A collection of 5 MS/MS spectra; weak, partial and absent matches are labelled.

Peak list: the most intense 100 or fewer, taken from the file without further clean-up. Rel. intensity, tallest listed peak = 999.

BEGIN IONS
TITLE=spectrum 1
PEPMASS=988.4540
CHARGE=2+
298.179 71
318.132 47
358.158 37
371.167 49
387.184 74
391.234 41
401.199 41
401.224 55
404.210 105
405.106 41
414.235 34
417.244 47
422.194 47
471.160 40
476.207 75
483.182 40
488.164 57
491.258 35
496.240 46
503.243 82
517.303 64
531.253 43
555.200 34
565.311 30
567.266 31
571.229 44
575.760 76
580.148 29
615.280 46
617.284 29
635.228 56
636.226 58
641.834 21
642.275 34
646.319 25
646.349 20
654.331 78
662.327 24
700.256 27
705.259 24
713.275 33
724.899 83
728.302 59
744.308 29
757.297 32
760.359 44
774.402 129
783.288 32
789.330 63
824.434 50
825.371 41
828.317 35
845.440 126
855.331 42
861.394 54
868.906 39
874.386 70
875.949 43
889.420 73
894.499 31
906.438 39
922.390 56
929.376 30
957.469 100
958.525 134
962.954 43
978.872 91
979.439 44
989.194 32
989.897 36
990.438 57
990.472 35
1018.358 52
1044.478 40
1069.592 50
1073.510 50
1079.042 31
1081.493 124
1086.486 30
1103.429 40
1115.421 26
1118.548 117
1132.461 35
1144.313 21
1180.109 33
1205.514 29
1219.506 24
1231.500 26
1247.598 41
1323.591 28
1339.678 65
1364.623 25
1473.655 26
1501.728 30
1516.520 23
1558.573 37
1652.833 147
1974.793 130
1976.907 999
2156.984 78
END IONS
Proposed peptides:
  DLEQQDC[Carbamidomethyl]EIAQEIQEK: 90%
Precursor error: +4.8 ppm
Share of listed intensity explained: 14%
Bonds covered: 9 of 15
Organism: Homo sapiens
Neutral mass: 1974.893 Da
Assignments: y8 (958.525), y6 (774.402), y7 (845.440), y3 (404.210), y3-NH3 (387.184), y14^2+ (874.386), y4 (517.303), parent-H2O^2+ (979.439), y10 (1247.598), b3 (358.158), y12-NH3 (1473.655), y5 (646.349)

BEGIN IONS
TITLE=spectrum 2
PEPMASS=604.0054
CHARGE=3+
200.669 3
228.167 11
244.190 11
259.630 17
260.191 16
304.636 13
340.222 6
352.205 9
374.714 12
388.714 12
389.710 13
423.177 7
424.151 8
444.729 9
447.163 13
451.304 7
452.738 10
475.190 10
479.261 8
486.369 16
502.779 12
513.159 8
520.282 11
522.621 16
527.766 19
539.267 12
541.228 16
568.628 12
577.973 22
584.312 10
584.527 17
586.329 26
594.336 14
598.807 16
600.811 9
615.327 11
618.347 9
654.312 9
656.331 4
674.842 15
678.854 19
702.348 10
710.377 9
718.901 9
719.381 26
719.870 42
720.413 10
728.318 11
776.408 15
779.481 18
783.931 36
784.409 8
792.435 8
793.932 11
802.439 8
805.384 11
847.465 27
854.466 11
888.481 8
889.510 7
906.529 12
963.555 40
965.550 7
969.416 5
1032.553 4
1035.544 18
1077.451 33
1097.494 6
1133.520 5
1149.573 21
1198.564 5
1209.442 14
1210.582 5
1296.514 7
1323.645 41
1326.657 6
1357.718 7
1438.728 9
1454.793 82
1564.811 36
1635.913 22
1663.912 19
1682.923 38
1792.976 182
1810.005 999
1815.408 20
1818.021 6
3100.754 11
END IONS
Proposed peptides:
  KVQPWHAGQYEILLK: 90%
Precursor error: +0.3 ppm
Share of listed intensity explained: 57%
Bonds covered: 11 of 14
Organism: Homo sapiens
Neutral mass: 1808.994 Da
Assignments: parent (1810.005), y12 (1454.793), y8 (963.555), y13-H2O (1564.811), b7 (847.465), b12^2+ (719.381), y10^2+ (586.329), a14 (1635.913), b14 (1663.912), y4 (486.369), b6 (776.408), b6^2+ (388.714), y7 (906.529), b2 (228.167), b8^2+ (452.738), b11-NH3^2+ (654.312), y12-H2O^2+ (718.901), b12-H2O^2+ (710.377), y7-NH3 (889.510), y11 (1357.718), b9 (1032.553)

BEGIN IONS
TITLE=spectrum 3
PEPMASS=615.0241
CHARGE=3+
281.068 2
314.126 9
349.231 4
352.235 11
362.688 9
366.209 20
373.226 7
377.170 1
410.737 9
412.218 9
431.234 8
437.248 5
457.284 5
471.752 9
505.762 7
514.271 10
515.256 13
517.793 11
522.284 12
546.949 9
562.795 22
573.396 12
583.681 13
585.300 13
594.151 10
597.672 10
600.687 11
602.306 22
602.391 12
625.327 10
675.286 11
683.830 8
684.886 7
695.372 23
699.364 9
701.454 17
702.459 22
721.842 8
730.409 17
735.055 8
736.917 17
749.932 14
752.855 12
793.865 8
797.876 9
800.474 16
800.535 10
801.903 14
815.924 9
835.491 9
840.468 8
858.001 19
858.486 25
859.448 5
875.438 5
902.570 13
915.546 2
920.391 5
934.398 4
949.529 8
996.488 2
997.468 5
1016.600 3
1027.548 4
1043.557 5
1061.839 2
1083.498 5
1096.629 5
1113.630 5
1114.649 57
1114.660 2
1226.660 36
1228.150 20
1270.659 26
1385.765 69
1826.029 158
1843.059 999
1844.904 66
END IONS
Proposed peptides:
  KDKTEKPDTVQLLTVK: 90%
Precursor error: +2.3 ppm
Share of listed intensity explained: 55%
Bonds covered: 8 of 15
Organism: Homo sapiens
Neutral mass: 1842.050 Da
Assignments: parent (1843.059), b11 (1270.659), b5 (602.306), b10-H2O^2+ (562.795), y6 (701.454), b6 (730.409), y14^2+ (800.474), y5 (573.396), y7 (800.535), b8^2+ (471.752), b15-NH3^2+ (840.468), y10-NH3 (1096.629), y9 (1016.600)

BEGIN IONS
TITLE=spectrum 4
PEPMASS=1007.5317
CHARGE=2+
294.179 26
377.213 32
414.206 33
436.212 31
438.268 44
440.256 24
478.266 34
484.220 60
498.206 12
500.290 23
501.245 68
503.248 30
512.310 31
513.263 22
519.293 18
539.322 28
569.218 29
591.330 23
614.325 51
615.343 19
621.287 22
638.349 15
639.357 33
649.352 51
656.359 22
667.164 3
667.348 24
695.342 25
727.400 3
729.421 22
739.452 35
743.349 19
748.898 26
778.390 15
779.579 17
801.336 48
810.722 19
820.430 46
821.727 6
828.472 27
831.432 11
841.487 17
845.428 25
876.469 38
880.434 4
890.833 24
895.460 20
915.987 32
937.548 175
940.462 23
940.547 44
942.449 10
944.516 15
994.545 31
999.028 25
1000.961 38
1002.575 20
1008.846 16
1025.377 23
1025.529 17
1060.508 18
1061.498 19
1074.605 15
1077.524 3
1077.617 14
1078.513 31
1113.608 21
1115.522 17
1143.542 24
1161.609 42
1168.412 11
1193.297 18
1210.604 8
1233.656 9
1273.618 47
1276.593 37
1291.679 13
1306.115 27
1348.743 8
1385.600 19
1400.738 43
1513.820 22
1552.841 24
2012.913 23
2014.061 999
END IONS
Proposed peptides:
  VYIGSFWSHPLLIPDNR: 90%
Precursor error: +0.8 ppm
Share of listed intensity explained: 48%
Bonds covered: 7 of 16
Neutral mass: 2013.049 Da
Assignments: parent (2014.061), y8 (937.548), y4 (501.245), y4-NH3 (484.220), y5 (614.325), b12 (1400.738), y15^2+ (876.469), parent-NH3^2+ (999.028), b6 (667.348), b8 (940.462), b13 (1513.820), y9 (1074.605), y6 (727.400), b9 (1077.524)

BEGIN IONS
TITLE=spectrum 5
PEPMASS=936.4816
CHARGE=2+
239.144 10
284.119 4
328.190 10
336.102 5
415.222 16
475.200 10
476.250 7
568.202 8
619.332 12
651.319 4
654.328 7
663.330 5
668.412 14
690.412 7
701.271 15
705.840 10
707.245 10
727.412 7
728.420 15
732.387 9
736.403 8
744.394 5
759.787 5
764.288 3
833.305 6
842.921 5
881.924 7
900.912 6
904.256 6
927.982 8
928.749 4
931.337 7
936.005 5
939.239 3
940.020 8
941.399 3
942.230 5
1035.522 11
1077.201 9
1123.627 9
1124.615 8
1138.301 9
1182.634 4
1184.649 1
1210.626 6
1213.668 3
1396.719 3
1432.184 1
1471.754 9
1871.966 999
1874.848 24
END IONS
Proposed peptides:
  AVTELGRPVAESWNSQK: 60%
Neutral mass: 1870.949 Da
Assignments: parent (1871.966), b11 (1123.627), y13 (1471.754), parent-NH3^2+ (927.982), b7 (727.412), y4 (476.250), b12 (1210.626), y15-NH3^2+ (842.921), b13 (1396.719)

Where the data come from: Species of origin: Homo sapiens. Protease for the digest: trypsin. The mass spectrometer used for acquisition was timsTOF Pro. Note that fragments of known charge are reported as if singly charged.